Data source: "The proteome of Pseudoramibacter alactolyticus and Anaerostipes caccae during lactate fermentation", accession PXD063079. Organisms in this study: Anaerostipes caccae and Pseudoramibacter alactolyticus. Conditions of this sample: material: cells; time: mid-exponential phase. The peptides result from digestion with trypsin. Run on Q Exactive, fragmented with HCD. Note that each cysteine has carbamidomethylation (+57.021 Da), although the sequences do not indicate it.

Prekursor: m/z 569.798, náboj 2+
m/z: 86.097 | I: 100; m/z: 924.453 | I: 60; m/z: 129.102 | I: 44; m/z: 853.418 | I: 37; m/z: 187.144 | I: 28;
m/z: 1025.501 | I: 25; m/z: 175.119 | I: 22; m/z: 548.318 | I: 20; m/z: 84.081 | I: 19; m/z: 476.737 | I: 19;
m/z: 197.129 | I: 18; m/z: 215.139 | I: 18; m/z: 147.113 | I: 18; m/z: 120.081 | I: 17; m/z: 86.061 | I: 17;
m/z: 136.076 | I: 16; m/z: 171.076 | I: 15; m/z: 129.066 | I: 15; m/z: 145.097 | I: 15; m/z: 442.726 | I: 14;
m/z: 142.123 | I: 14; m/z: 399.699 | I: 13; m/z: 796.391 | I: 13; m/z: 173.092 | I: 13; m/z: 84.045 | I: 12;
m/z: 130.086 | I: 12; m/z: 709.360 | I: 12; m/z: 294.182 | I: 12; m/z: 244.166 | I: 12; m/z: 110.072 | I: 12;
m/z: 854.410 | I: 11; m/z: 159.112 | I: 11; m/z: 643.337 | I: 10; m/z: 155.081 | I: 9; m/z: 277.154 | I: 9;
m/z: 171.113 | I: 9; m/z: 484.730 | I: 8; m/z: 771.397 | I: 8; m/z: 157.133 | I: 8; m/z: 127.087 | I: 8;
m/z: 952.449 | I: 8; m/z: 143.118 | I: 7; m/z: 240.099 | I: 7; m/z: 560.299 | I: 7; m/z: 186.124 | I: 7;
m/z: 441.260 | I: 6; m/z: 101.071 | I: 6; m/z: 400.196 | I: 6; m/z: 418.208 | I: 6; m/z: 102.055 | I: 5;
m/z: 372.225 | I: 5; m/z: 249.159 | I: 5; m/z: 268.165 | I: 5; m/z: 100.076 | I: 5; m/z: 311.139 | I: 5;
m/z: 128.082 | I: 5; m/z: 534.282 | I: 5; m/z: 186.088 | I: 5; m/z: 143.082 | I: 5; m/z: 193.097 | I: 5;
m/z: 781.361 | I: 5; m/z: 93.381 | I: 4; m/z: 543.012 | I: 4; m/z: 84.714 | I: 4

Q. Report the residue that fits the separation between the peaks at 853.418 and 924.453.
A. The separation is 71.035, consistent with alanine (A) at residue mass 71.037.

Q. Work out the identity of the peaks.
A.
y1 +R: 175.12
y6: 709.36
y7 +S: 796.39
y8 +G: 853.42
y9 +A: 924.45
y10 +T: 1025.50
b2 +IT: 215.14
y8-H2O^2: 418.21
b2-H2O: 197.13
b3-H2O: 268.17
a2: 187.14
internal-AG-CO: 101.07
internal-AG: 129.07
internal-TA-CO: 145.10
internal-TA-H2O: 155.08
internal-TA: 173.09
imm. L/I: 86.10
imm. Y: 136.08

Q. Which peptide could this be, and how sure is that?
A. ITAGSGNYSIR
Chance of being right: 0.99

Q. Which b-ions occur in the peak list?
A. b2.

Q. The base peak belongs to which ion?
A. It is imm. L/I at m/z 86.097: the immonium ion of leucine or isoleucine.